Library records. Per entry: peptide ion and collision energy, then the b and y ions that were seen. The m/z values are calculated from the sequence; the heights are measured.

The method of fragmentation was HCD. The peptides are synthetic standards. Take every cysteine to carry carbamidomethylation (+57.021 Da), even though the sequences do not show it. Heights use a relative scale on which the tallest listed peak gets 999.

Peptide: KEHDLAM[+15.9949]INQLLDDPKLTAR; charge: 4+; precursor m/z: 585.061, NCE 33
[175.119,75] = y1
[246.156,18] = y2
[255.619,24] = b4^2
[258.145,18] = b2
[294.695,46] = y5^2
[312.161,49] = b5^2
[343.221,999] = y6^2
[347.204,123] = y3
[347.680,137] = b6^2
[395.204,42] = b3
[400.735,35] = y7^2
[421.197,278] = b7^2
[437.224,20] = b11^3
[458.248,72] = y8^2
[460.288,375] = y4
[477.739,68] = b8^2
[510.231,92] = b4
[514.790,210] = y9^2
[534.761,83] = b9^2
[571.332,249] = y10^2
[588.383,131] = y5
[598.790,121] = b10^2
[623.315,87] = b5
[635.362,107] = y11^2
[655.332,55] = b11^2
[685.436,321] = y6
[692.383,185] = y12^2
[694.033,10] = y18^3
[694.352,153] = b6
[748.925,62] = y13^2
[800.462,61] = y7
[822.443,12] = y14^2
[826.901,25] = b14^2
[841.387,146] = b7
[915.489,134] = y8
[954.471,36] = b8
[1028.573,120] = y9
[1068.514,31] = b9
[1141.658,38] = y10
[1196.573,12] = b10

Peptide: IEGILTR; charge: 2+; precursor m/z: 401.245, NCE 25
[175.119,26] = y1
[243.134,287] = b2
[251.671,2] = y4^2
[276.167,35] = y2
[280.182,1] = y5^2
[300.155,66] = b3
[344.703,3] = y6^2
[389.251,135] = y3
[413.239,11] = b4
[502.335,32] = y4
[526.324,1] = b5
[559.356,999] = y5
[688.399,403] = y6

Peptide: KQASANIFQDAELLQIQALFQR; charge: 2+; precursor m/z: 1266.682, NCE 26
[175.119,376] = y1
[450.246,296] = y3
[634.367,341] = y5
[713.394,484] = b7
[762.426,576] = y6
[860.462,563] = b8
[875.510,597] = y7
[1003.568,608] = y8
[1103.548,999] = b10
[1116.652,546] = y9
[1416.712,318] = b13
[1429.816,377] = y12
[1529.796,374] = b14
[1544.843,289] = y13
[1672.902,361] = y14

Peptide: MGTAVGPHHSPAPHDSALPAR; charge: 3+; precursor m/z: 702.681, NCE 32
[175.119,213] = y1
[189.069,171] = b2
[290.117,349] = b3
[361.154,227] = b4
[433.728,400] = y8^2
[456.293,117] = y4
[482.254,898] = y9^2
[488.227,109] = b10^2
[527.330,160] = y5
[566.299,107] = y11^2
[572.272,175] = b12^2
[609.815,247] = y12^2
[614.362,803] = y6
[678.344,265] = y13^2
[689.328,56] = b14^2
[729.389,999] = y7
[746.874,200] = y14^2
[751.356,77] = b8
[795.400,188] = y15^2
[823.911,584] = y16^2
[825.876,77] = b17^2
[866.448,309] = y8
[873.445,233] = y17^2
[882.418,64] = b18^2
[888.414,95] = b9
[908.964,135] = y18^2
[959.488,65] = y19^2
[963.501,391] = y9
[975.447,232] = b10
[987.998,164] = y20^2
[1131.591,579] = y11
[1143.536,389] = b12
[1218.623,367] = y12
[1355.682,125] = y13

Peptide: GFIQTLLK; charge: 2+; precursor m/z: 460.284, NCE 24
[147.113,144] = y1
[205.097,372] = b2
[260.197,111] = y2
[301.697,16] = y5^2
[318.181,83] = b3
[358.239,416] = y6^2
[373.281,58] = y3
[431.773,60] = y7^2
[474.329,269] = y4
[547.287,21] = b5
[602.387,622] = y5
[660.372,29] = b6
[715.471,999] = y6